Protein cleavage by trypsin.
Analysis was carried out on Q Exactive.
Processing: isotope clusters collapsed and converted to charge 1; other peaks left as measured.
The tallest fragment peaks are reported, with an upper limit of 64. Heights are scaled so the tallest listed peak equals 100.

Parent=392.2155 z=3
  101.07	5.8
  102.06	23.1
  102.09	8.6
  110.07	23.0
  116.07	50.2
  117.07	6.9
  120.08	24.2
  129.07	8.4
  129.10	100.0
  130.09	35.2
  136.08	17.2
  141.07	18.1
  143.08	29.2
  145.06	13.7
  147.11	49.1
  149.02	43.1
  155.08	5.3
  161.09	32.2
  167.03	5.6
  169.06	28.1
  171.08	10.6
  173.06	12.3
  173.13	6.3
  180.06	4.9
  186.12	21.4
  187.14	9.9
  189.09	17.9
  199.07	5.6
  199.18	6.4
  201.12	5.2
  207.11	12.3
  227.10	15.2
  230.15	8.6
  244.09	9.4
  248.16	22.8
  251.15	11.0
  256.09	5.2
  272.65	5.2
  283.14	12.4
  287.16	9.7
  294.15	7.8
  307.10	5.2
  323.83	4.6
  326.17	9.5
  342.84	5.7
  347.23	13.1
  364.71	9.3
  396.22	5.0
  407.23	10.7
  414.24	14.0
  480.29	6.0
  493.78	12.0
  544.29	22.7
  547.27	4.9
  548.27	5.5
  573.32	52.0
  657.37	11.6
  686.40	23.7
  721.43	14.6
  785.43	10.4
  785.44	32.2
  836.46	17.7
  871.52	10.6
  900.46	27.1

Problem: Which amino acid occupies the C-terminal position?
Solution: K, that is, lysine.

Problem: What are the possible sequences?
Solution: {"STDGKLPEVTK": "99%"}

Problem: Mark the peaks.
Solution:
y1-18	129.10
y5	573.32
y2-17^2+	116.07
y1	147.11
y1-17	130.09
a2	161.09
y6	686.40
imm. E	102.06
y2	248.16
b2	189.09
int DGKL	414.24
y3	347.23
y9^2+	493.78
b2-18	171.08
y8	871.52
y5^2+	287.16
int PEV	326.17
y2-18	230.15

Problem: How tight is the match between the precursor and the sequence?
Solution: We calculate m/z 392.2153, so the error is +0.5 ppm.

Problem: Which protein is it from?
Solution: Serpin H1 (serpinh1a, A8WFU6), residues 165 to 175.

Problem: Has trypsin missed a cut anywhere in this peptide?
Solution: Yes, 1; the enzyme did not cut after K5.

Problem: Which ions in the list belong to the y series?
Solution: y1, y2, y3, y5, y6, y8 and y9.